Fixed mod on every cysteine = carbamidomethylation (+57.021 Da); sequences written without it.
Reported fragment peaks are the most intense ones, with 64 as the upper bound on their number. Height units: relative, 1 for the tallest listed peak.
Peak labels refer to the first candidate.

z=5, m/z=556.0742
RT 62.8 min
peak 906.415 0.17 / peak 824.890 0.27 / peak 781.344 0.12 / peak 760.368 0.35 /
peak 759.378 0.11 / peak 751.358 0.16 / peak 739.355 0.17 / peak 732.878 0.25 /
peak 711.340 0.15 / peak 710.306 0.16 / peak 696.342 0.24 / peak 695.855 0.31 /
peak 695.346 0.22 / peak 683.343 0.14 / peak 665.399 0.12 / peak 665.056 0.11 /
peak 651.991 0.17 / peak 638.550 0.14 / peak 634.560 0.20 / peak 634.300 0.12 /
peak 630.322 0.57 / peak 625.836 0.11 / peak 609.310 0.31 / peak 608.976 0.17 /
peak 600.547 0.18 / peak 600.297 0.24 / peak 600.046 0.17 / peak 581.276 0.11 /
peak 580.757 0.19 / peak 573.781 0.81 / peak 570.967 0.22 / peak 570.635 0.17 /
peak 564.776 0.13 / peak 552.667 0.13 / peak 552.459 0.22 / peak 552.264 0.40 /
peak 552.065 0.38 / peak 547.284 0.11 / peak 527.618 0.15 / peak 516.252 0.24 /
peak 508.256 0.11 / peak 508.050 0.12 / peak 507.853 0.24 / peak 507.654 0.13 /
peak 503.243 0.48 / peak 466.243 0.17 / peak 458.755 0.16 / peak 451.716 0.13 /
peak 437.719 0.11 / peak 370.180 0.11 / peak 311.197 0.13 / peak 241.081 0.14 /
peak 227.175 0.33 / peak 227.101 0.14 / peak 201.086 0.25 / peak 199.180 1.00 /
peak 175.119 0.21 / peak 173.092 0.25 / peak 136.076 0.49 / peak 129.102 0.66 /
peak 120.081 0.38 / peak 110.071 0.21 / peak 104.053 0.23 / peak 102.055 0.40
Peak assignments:
mz,ion
175.119,y1
458.755,y7²⁺
573.781,y9²⁺
630.322,y10²⁺
695.855,y11²⁺
760.368,y12²⁺
824.890,y13²⁺
906.415,y14²⁺
227.175,b2
759.378,b13²⁺
564.776,y9-H2O²⁺
751.358,y12-H2O²⁺
199.180,a2
552.667,p-NH3⁵⁺
466.243,internal HEKA
102.055,Imm-E
104.053,Imm-M
110.071,Imm-H
136.076,Imm-Y
Candidate: LLPEKGTPEYEEMIN(deam)N(deam)HEKAYLR (highly likely, 90%)
Modifications: deamidation on N15 and deamidation on N16
Chemical formula: C123H190N30O41S
Theoretical neutral mass: 2775.3425 Da
Precursor error: -2.9 ppm
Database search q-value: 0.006
Residues whose order the peaks leave open: P3-E9, H17-L22

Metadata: Experimental condition: material: tempeh; extract: SDS lysate, S-Trap tryptic peptides. Proteolysis: trypsin. Setup: Orbitrap Exploris 480, HCD.